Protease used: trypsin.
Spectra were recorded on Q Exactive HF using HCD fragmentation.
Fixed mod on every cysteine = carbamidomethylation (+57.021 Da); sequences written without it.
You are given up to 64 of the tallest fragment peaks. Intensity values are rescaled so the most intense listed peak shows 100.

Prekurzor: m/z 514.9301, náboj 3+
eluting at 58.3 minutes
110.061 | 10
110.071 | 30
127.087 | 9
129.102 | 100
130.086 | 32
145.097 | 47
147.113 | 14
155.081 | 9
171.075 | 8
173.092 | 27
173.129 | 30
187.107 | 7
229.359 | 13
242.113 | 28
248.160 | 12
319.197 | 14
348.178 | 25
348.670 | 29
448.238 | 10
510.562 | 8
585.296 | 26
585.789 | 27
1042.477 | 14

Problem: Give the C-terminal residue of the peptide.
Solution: Lysine (K)

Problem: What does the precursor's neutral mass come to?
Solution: 1541.768 Da, from (m/z − 1.00728) × 3.

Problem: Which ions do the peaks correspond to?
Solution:
y1+ 147.113
y2+ 248.160
y3+ 319.197
y4+ 448.238
y5+ 585.296
y9+ 1042.477
y10++ 585.789
b2+ 173.092
y1-H2O+ 129.102
y1-NH3+ 130.086
y6-H2O++ 348.178
y6-NH3++ 348.670
b2-H2O+ 155.081
b3-H2O+ 242.113
a2+ 145.097
imm(H) 110.071

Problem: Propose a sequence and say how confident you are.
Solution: ATSIKDVDQHEATK
Probability: 99%